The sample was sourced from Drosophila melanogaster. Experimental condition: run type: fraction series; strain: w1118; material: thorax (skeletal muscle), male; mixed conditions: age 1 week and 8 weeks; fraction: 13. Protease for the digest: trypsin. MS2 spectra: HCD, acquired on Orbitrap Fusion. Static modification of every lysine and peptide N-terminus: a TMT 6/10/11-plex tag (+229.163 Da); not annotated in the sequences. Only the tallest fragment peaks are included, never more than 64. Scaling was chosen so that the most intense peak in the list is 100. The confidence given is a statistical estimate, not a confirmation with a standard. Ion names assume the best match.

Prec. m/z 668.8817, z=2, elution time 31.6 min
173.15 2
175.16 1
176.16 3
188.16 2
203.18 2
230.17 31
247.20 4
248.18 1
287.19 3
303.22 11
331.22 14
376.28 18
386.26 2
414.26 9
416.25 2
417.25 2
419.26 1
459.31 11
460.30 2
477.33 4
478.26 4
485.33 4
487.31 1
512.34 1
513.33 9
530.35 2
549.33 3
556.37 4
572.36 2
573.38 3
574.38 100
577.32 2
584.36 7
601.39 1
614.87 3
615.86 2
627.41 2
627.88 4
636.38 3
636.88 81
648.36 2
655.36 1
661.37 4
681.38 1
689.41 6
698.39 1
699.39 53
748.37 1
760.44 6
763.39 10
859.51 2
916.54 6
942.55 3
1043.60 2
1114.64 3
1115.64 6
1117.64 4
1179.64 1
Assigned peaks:
* 376.28 = y1 +K
* 477.33 = y2 +T
* 574.38 = y3 +P
* 689.41 = y4 +D
* 760.44 = y5 +A
* 859.51 = y6 +V
* 331.22 = b1 +T
* 478.26 = b2 +M[+15.9949]
* 577.32 = b3 +V
* 648.36 = b4 +A
* 763.39 = b5 +D
* 459.31 = y2-H2O
* 460.30 = y2-NH3
* 556.37 = y3-H2O
* 942.55 = y7-CH4SO
* 414.26 = b2-CH4SO
* 513.33 = b3-CH4SO
* 584.36 = b4-CH4SO
* 699.39 = b5-CH4SO
* 303.22 = a1
* 549.33 = a3
* 636.88 = prec-CH4SO++
* 230.17 = whole tag
ID: TM[+15.9949]VADPTK [99%]
Chemical formula: C52[13C]8H103N11[15N]2O18S; Mass error: +1.1 ppm; Share of listed intensity explained: 82%; Observed mass: 1335.749 Da; Residues whose order the peaks leave open: none